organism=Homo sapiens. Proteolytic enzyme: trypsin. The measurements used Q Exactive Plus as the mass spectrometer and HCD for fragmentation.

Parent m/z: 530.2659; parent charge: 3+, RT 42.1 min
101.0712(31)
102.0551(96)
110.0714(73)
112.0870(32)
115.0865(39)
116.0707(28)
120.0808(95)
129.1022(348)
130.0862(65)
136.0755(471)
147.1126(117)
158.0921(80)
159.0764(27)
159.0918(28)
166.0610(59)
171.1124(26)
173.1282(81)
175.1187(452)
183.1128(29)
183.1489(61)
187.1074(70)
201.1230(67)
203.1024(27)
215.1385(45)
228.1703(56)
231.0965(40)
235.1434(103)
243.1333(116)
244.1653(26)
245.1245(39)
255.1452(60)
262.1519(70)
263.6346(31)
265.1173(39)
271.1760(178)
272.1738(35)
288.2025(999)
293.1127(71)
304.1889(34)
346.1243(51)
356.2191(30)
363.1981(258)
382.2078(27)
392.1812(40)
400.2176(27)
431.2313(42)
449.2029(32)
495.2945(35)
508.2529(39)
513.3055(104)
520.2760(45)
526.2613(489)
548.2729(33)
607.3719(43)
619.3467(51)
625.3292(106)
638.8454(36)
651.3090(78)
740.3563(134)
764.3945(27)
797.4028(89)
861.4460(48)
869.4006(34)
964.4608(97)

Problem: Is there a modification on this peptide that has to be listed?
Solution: None.

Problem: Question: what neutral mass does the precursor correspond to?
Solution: Computed: 1587.776 Da. Method: (m/z − 1.00728) × 3.

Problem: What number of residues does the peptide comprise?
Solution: Residue count: 13.

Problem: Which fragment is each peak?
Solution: 175.1187 [y(1)], 262.1519 [y(2)], 363.1981 [y(3)], 526.2613 [y(4)], 263.6346 [y(4)++], 625.3292 [y(5)], 740.3563 [y(6)], 869.4006 [y(7)], 228.1703 [b(2)], 520.2760 [b(4)], 619.3467 [b(5)], 964.4608 [b(8)], 158.0921 [y(1)-NH3], 245.1245 [y(2)-NH3], 508.2529 [y(4)-H2O], 346.1243 [int. TED], 392.1812 [int. YEV], 102.0551 [imm(E)], 112.0870 [imm(R-NH3)], 136.0755 [imm(Y)]

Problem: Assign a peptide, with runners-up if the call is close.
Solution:
- VKYEVTEDVYTSR | confident, 99%

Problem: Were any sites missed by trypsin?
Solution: 1 altogether: after K2.